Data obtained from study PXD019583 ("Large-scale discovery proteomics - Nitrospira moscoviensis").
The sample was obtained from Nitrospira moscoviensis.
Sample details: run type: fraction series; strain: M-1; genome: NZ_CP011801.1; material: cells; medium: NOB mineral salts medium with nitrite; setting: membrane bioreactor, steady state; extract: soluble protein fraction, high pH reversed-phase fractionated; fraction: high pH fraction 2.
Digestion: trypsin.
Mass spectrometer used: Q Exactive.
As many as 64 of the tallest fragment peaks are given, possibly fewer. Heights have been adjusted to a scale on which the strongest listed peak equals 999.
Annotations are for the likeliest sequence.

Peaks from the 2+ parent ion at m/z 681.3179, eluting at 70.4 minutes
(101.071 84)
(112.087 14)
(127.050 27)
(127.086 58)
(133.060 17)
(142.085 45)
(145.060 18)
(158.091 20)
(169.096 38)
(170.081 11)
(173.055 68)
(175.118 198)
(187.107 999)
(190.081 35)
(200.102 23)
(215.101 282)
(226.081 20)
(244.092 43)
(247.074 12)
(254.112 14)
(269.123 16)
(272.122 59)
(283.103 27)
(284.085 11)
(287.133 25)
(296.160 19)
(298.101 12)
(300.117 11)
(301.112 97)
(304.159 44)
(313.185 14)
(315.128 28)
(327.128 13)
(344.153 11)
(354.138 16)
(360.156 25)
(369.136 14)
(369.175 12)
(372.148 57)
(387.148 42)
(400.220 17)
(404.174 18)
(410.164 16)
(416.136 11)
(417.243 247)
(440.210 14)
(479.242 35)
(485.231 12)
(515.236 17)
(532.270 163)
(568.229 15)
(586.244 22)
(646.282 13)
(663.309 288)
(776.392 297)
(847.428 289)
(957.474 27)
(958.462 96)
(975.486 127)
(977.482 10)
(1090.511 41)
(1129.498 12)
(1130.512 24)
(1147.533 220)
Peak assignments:
187.107 a2
776.392 y6
847.428 y7
663.309 y5
215.101 b2
417.243 y3
1147.533 y10
175.118 y1
532.270 y4
975.486 y8
301.112 internal GDQ
958.462 y8-NH3
101.071 imm. Q
173.055 internal GD
272.122 b3
372.148 internal GDQA
304.159 y2
244.092 internal DQ
387.148 b4
1090.511 y9
479.242 y8-H2O²⁺
315.128 internal DQA
957.474 y8-H2O
287.133 y2-NH3
360.156 internal LMD
1130.512 y10-NH3
200.102 internal QA
586.244 b6
158.091 y1-NH3
145.060 internal GD-CO
400.220 y3-NH3
568.229 b6-H2O
112.087 imm. R-NH3
254.112 b3-H2O
313.185 internal QAL
369.136 b4-H2O
646.282 y5-NH3
247.074 internal MD
Likeliest peptide: DVGDQALMDLER
Match probability: 0.99
Calculated mass: 1360.6293 Da
Cleavages seen: 10 of 11
Protein's organism: Nitrospira moscoviensis
Observed mass: 1360.621 Da
Order not fixed by the main ion series: D1-V2